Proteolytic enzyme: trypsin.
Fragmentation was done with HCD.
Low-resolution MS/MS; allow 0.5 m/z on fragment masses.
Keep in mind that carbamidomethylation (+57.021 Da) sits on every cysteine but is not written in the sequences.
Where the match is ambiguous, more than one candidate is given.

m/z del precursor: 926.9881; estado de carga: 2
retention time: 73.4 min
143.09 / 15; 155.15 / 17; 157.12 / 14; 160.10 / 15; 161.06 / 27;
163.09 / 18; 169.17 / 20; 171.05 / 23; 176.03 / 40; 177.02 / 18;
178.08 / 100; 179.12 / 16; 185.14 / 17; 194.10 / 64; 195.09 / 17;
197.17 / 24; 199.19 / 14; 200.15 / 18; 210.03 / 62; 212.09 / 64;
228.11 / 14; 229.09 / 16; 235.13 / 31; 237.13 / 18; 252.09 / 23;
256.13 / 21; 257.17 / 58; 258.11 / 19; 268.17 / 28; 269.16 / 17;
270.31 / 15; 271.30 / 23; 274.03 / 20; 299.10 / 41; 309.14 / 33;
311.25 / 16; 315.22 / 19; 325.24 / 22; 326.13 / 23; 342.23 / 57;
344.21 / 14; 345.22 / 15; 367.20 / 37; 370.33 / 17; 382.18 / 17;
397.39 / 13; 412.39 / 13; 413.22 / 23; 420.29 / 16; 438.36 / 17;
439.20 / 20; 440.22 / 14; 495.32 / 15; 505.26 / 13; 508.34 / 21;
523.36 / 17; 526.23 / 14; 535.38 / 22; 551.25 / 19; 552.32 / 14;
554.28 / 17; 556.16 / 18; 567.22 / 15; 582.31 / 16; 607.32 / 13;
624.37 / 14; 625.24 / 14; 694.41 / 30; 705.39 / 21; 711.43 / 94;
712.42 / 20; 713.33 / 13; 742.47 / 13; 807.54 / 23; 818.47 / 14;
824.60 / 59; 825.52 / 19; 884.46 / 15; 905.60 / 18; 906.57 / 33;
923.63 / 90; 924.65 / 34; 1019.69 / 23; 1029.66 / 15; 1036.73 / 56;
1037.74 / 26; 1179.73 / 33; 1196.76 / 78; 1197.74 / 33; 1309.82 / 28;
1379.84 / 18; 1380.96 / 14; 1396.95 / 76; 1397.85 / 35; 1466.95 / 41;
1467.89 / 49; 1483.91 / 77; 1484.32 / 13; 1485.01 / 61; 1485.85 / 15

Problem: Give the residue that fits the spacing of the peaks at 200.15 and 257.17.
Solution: The spacing of 57.02 matches glycine (G), whose residue mass is 57.02.

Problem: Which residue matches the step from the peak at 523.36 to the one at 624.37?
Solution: That is a gap of 101.01, so it matches threonine (T) (residue mass 101.05).

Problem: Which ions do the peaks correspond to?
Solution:
m/z 200.15: b_3
m/z 257.17: b_4
m/z 367.20: y_3
m/z 370.33: b_5
m/z 523.36: y_4
m/z 624.37: y_5
m/z 694.41: y_6-NH3
m/z 711.43: y_6
m/z 712.42: y_6 isotope
m/z 742.47: y_13++
m/z 807.54: y_7-NH3
m/z 824.60: y_7
m/z 825.52: y_7 isotope
m/z 905.60: y_8-H2O
m/z 906.57: y_8-NH3
m/z 923.63: y_8
m/z 924.65: y_8 isotope
m/z 1019.69: y_9-NH3
m/z 1029.66: b_11
m/z 1036.73: y_9
m/z 1037.74: y_9 isotope
m/z 1196.76: y_10
m/z 1197.74: y_10 isotope
m/z 1309.82: y_11
m/z 1379.84: y_12-NH3
m/z 1380.96: y_12-NH3 isotope
m/z 1396.95: y_12
m/z 1397.85: y_12 isotope
m/z 1483.91: y_13

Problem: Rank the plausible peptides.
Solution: AGAGLSSLCLVLSTRPHN
How sure: 0.99